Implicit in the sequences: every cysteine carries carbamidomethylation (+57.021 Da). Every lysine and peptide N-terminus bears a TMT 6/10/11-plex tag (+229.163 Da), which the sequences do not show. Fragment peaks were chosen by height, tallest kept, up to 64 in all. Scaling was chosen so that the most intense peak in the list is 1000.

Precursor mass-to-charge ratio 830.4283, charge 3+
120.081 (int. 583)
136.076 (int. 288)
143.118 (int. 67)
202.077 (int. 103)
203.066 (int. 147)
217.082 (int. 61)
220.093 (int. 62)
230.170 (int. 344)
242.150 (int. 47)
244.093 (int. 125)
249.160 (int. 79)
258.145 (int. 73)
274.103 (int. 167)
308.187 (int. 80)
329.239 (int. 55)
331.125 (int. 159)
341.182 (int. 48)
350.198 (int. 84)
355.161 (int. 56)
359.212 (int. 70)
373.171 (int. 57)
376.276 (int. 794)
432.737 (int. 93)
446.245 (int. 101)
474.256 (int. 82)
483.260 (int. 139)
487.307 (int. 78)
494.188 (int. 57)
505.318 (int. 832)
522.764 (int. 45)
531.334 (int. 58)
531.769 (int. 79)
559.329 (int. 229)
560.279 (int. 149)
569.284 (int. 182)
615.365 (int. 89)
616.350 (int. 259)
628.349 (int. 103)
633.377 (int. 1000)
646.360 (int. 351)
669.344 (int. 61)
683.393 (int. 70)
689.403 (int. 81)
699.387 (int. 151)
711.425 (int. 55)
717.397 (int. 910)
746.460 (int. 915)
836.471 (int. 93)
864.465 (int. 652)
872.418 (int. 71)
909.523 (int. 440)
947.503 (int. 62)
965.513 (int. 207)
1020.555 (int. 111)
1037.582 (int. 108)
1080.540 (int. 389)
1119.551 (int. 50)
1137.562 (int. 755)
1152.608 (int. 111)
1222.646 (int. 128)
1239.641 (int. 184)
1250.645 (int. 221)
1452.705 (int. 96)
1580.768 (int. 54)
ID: ESLSAFTN(deam)GLSDQYLQEK (confidence 99%)
Mods: deamidation on N8; Molecular formula: C104[13C]8H175N23[15N]2O38; Explained intensity: 88%; Cleavages seen: 17 of 17; Stretches of unproven order: none
Explained peaks:
376.276: y1+
505.318: y2+
633.377: y3+
746.460: y4+
909.523: y5+
1037.582: y6+
1152.608: y7+
1239.641: y8+
359.212: b1+
446.245: b2+
559.329: b3+
646.360: b4+
717.397: b5+
864.465: b6+
965.513: b7+
1080.540: b8+
1137.562: b9+
1250.645: b10+
1452.705: b12+
1580.768: b13+
487.307: y2-H2O+
615.365: y3-H2O+
616.350: y3-NH3+
308.187: y3-H2O++
1020.555: y6-NH3+
628.349: b4-H2O+
699.387: b5-H2O+
947.503: b7-H2O+
1119.551: b9-H2O+
531.334: a3+
689.403: a5+
836.471: a6+
1222.646: a10+
203.066: SD internal
217.082: TN(deam) internal
242.150: LQ internal
244.093: DQ internal
258.145: GLS internal
274.103: TN(deam)G internal
331.125: SDQ internal
373.171: N(deam)GLS internal
494.188: SDQY internal
120.081: imm F
136.076: imm Y
230.170: whole tag

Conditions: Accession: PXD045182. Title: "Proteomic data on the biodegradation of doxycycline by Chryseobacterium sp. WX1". Derived from Chryseobacterium sp. P567. Sample details: strain: WX1; material: cells; time: 24 h; medium: doxycycline degradation medium. The proteins underwent trypsin digestion. MS/MS on Orbitrap Exploris 480, fragmentation by HCD.